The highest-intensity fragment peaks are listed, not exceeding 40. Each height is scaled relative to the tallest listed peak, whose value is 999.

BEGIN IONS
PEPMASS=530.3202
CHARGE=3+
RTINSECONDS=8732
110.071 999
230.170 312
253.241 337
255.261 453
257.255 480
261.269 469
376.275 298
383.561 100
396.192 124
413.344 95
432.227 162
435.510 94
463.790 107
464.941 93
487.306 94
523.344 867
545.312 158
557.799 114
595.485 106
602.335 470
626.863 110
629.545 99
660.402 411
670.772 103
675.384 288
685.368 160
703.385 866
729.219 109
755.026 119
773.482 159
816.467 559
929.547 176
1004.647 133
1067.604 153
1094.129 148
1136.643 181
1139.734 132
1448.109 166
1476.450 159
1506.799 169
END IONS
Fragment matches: 376.275 y1 +K[TMT6plex]; 523.344 y2 +F; 660.402 y3 +H; 773.482 y4 +L; 432.227 b2 +[TMT6plex]-DS; 545.312 b3 +L; 602.335 b4 +G; 703.385 b5 +T; 816.467 b6 +L; 929.547 b7 +L; 685.368 b5-H2O; 675.384 a5; 110.071 immonium H; 230.170 cleaved tag
Plausible peptides:
- [TMT6plex]-DSLGTLLHFK[TMT6plex] (confidence 0.99)
PTMs: a TMT 6/10/11-plex tag on the N-terminus and a TMT 6/10/11-plex tag on K10
Elemental formula: C68[13C]8H123N15[15N]2O19
Calculated mass: 1587.9390 Da
Bonds covered: 8 of 9
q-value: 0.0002
Protein match: Laminin G domain-containing protein (MGAL_10B064576, A0A8B6BK20)
Neutral mass: 1587.939 Da

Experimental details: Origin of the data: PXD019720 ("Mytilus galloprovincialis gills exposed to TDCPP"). Origin (species): Mytilus galloprovincialis. Conditions of this sample: run type: fraction series; material: gills; mixed conditions: control, solvent control (acetone) and TDCPP 10 µg/L at 7 and 28 days; extract: high pH reversed-phase peptide fraction; fraction: fraction 7. Proteolysis: trypsin. Note that the instrument was LTQ Orbitrap Elite.